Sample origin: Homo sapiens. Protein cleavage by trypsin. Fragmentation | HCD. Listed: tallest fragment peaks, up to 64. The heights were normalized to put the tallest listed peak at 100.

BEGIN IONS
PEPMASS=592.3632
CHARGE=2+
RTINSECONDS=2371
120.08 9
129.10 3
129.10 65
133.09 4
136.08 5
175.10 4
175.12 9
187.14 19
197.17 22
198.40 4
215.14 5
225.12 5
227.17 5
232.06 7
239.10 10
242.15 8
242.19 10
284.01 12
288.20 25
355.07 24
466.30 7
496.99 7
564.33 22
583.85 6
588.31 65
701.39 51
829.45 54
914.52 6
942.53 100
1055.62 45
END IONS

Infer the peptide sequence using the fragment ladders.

Precursor: m/z 592.3632; charge: 2+; neutral mass: 1182.712 Da.

y fragments, read from the C-terminus, starting with one water and one proton (19.018):
y1 175.12: +156.10 = R
y2 288.20: +113.08 = L/I
y? 588.31: +300.11 = possibly H + Y, or N + W
y? 701.39: +113.08 = L/I
y? 829.45: +128.06 = Q
y? 942.53: +113.08 = L/I
y? 1055.62: +113.09 = L/I
Gap between the last y ion and the whole peptide (MH+): 128.10 = K

Combined: KLLQL(300.11 Da)LR. These steps give only the mass of each gap. L stands for leucine or isoleucine, which have the same mass.

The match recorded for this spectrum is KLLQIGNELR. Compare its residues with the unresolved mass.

The gap of 300.11 is GNE, calculated 300.107.
Whole peptide: calculated 1182.708 Da, measured 1182.712.

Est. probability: 0.99
Fragment assignments: y1 at 175.12 | int(LL) at 227.17 | int(LQ) at 242.15 | b2 at 242.19 | y2 at 288.20 | b4-NH3 at 466.30 | precursor-NH3^2 at 583.85 | y5 at 588.31 | y6 at 701.39 | y7 at 829.45 | y8 at 942.53 | y9 at 1055.62